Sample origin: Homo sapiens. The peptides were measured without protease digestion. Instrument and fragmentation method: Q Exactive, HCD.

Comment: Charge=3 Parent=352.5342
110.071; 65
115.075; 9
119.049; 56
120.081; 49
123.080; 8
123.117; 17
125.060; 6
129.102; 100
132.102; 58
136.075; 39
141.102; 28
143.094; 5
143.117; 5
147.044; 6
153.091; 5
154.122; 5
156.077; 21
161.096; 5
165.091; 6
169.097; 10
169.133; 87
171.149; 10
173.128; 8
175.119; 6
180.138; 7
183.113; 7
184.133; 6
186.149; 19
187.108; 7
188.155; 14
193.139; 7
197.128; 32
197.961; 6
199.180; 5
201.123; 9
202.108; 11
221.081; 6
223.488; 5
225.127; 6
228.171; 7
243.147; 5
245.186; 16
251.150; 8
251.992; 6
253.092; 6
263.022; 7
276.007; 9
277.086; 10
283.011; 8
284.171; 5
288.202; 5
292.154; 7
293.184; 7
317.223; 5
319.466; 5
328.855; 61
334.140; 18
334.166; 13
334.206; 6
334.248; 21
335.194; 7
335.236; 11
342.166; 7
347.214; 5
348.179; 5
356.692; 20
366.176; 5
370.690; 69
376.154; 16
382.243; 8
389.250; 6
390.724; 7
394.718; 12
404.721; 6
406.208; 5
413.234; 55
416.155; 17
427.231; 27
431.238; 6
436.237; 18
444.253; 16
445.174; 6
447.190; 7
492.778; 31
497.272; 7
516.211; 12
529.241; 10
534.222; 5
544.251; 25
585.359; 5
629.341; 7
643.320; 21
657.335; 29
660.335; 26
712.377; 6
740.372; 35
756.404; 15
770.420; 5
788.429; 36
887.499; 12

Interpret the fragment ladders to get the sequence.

For precursor m/z 352.5342 and charge 3+: neutral mass 1054.581 Da.

The y series goes from the C-terminus, and its starting value is water plus a proton (19.018):
y1 132.102: +113.084 = L/I
y2 245.186: +113.084 = L/I
y3 382.243: +137.057 = H
y4 497.272: +115.029 = D
y5 660.335: +163.063 = Y
y6 788.429: +128.094 = K
y7 887.499: +99.070 = V
Final y -> MH+: 168.09 = a gap (could be A + P, in either order)

Combined: [gap 168.09]VKYDHLL. These steps give only the mass of each gap. Each L may be isoleucine.

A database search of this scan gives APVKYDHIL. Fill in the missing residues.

- AP: calculated 168.090, observed 168.09
The whole peptide comes to 1054.581 Da, against 1054.581 measured.

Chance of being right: 99%
Matched peaks:
mz,ion
110.071,imm(H)
132.102,y1
136.075,imm(Y)
141.102,a2
169.097,b2
245.186,y2
328.855,y8(3+)
366.176,int. DHI
382.243,y3
394.718,y6(2+)
406.208,b7(2+)
416.155,int. YDH
444.253,y7(2+)
492.778,y8(2+)
497.272,y4
529.241,int. YDHI
544.251,int. KYDH
660.335,y5
740.372,int. PVKYDH
770.420,y6-18
788.429,y6
887.499,y7